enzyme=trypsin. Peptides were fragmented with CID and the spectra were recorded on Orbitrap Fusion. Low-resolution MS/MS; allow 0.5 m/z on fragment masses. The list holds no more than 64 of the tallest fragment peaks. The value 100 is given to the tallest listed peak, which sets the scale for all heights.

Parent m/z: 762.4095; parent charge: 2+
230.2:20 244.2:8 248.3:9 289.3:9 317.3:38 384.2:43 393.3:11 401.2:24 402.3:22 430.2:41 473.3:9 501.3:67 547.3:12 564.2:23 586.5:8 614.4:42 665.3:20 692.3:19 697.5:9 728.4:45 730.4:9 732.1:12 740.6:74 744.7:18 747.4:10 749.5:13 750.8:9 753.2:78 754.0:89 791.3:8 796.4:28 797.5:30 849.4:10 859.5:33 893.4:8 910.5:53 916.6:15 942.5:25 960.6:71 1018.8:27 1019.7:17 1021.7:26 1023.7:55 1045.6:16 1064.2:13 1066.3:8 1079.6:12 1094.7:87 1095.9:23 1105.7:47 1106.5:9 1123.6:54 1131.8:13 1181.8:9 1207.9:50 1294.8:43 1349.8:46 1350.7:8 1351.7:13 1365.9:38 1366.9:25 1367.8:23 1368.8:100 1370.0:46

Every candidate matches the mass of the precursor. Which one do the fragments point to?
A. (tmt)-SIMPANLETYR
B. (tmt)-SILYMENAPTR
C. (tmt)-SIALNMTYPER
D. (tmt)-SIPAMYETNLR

The answer is C. Count the b and y ions that match: 6 for A, 6 for B, 18 for C and 8 for D.

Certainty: 0.99
Peaks accounted for: 289.3 is a1, 317.3 is b1, 401.2 is y3, 430.2 is b2, 473.3 is a3, 501.3 is b3, 547.3 is y4-NH3, 564.2 is y4, 586.5 is a4, 614.4 is b4, 665.3 is y5, 728.4 is b5, 753.2 is precursor-H2O++, 796.4 is y6, 859.5 is b6, 893.4 is y7-NH3, 910.5 is y7, 942.5 is b7-H2O, 960.6 is b7, 1023.7 is y8, 1094.7 is y9, 1105.7 is b8-H2O, 1106.5 is b8-H2O M+1, 1123.6 is b8, 1207.9 is y10, 1349.8 is b10, 1350.7 is b10 M+1